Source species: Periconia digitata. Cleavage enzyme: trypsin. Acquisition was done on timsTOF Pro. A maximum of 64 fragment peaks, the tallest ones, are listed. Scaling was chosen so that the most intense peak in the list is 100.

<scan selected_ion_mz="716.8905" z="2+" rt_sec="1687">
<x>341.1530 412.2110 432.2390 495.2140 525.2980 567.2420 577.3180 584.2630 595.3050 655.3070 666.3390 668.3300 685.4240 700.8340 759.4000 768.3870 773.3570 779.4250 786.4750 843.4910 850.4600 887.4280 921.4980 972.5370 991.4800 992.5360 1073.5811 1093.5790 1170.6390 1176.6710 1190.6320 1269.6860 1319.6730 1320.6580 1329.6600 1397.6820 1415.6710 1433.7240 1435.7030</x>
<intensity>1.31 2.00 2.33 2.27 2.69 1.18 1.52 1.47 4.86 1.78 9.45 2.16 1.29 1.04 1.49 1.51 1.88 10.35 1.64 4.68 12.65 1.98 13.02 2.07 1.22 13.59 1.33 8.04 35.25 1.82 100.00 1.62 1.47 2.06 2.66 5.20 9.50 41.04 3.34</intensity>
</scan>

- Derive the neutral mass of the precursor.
  1431.766 Da; that is (m/z − 1.00728) times 2.

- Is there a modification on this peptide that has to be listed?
  No, none.

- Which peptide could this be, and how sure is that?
  YVPTEGTILINGR
Match confidence: 99%

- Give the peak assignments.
  577.3180 is y11-NH3++, 685.4240 is y6, 786.4750 is y7, 843.4910 is y8, 972.5370 is y9, 1073.5811 is y10, 1170.6390 is y11, 1269.6860 is y12

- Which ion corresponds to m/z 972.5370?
  For m/z 972.5370, the assignment is y9: the last 9 residues (EGTILINGR), charge 1+.

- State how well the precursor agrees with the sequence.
  The theoretical m/z is 716.8934, which gives an error of -4.0 ppm.

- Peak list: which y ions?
  y6, y7, y8, y9, y10, y11 and y12.

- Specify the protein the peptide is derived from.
  Uncharacterized protein (PDIGIT_LOCUS13923, A0A9W4USM4), residues 552 to 564.